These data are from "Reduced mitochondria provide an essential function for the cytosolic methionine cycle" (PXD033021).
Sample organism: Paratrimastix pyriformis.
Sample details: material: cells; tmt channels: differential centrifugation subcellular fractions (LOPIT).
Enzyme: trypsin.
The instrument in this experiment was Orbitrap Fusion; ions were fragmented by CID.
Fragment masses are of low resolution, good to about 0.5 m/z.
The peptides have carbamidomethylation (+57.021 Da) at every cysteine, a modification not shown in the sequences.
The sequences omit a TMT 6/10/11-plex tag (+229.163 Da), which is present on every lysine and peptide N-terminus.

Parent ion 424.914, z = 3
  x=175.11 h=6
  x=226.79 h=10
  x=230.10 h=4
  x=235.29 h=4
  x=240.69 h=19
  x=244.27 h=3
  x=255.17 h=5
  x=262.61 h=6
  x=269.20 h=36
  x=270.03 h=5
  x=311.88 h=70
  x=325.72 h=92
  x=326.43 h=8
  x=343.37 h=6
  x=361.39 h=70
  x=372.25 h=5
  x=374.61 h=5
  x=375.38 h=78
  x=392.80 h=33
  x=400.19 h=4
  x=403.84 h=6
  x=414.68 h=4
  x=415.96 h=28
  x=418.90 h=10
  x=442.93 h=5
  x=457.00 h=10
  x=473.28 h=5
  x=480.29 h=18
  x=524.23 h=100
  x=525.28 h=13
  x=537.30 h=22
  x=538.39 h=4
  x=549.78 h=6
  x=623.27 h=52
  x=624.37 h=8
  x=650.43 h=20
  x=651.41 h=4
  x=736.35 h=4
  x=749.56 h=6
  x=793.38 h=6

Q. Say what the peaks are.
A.
* 175.11 = y1
* 524.23 = y4
* 262.61 = y4^2
* 623.27 = y5
* 311.88 = y5^2
* 736.35 = y6
* 793.38 = y7
* 343.37 = b1
* 480.29 = b2
* 240.69 = b2^2
* 537.30 = b3
* 269.20 = b3^2
* 650.43 = b4
* 325.72 = b4^2
* 749.56 = b5
* 375.38 = b5^2
* 457.00 = b6^2
* 549.78 = b8^2
* 418.90 = p-H2O^3
* 525.28 = y4+i
* 538.39 = b3+i
* 624.37 = y5+i
* 651.41 = b4+i

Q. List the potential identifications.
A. IHGLVYGER (prob. 99%)

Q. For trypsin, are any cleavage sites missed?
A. None present.

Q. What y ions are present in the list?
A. y1, y4, y5, y6 and y7.

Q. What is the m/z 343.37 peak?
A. What appears at m/z 343.37 is b1, namely the first residue (I), charge 1+.

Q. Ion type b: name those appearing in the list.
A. b1, b2, b3, b4, b5, b6 and b8.